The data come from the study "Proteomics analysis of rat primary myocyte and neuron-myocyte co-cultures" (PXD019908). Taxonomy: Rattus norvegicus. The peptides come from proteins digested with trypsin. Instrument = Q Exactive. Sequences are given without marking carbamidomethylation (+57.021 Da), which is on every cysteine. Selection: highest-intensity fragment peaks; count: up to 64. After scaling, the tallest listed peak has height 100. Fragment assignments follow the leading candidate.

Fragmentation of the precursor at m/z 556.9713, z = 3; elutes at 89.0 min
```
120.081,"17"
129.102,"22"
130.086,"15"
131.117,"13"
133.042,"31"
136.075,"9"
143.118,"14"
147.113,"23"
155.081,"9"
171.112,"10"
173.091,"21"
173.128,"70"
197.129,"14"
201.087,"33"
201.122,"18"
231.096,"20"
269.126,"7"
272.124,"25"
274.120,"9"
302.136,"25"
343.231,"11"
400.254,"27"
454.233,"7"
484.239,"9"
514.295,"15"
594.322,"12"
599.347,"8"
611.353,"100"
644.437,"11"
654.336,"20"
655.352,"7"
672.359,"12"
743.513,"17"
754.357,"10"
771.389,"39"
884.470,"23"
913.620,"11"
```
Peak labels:
ion	m/z
y1	147.113
y3	343.231
y4	400.254
y5	514.295
y6	611.353
y7	771.389
y8	884.470
b2	201.122
b7	672.359
y1-H2O	129.102
y1-NH3	130.086
y6-NH3	594.322
y7-NH3	754.357
b5-H2O	484.239
b7-H2O	654.336
a2	173.128
internal LG-CO	143.118
internal GP	155.081
internal LG	171.112
internal EA-CO	173.091
internal PV	197.129
internal EA	201.087
internal TE	231.096
internal PNG	269.126
internal LC	274.120
internal TEA	302.136
C(cam) immonium	133.042
Best match: TVTEALGILCPNGPVK (confident, 99%)
Mods: only the fixed ones | Chemical formula: C73H125N19O23S | Theoretical neutral mass: 1667.8916 Da | Error: +0.3 ppm | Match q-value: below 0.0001 | Species: Rattus norvegicus | Neutral mass: 1667.892 Da